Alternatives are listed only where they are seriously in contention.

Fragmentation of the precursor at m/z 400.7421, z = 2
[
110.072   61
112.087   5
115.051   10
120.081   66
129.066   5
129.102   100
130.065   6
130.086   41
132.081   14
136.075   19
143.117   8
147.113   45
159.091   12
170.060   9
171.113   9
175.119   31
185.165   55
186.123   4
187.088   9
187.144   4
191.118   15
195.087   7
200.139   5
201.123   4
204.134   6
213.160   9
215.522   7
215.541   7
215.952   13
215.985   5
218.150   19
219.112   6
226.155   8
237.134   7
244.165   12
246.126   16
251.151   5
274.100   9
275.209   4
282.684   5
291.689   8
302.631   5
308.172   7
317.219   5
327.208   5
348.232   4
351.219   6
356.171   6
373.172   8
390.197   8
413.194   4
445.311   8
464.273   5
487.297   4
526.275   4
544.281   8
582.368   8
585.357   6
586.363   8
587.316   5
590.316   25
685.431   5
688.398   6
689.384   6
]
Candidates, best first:
#1 FAHGLKK, secure, 99%
Mods: none; Molecular formula: C38H61N11O8; Backbone bonds with an ion: 6 of 6; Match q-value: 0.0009; Precursor neutral mass: 799.470 Da; Termini: one end was not made by the enzyme; Residues the ladder does not order: none
Identified fragments: y1-H2O = 129.102, imm. F = 120.081, imm. H = 110.072, y1 = 147.113, y1-NH3 = 130.086, a2 = 191.118, y5++ = 291.689, y4 = 445.311, y5 = 582.368, int HGL = 308.172, b3 = 356.171, b2 = 219.112, y6++ = 327.208, b4 = 413.194, y2 = 275.209, b5 = 526.275

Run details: Taxonomy: Brachypodium distachyon. Experimental condition: material: leaf; health: healthy; extract: co-immunoprecipitation eluate, in-gel trypsin digest. Enzymatic digestion was performed using trypsin. Fragment spectra were generated by HCD and measured on Q Exactive HF.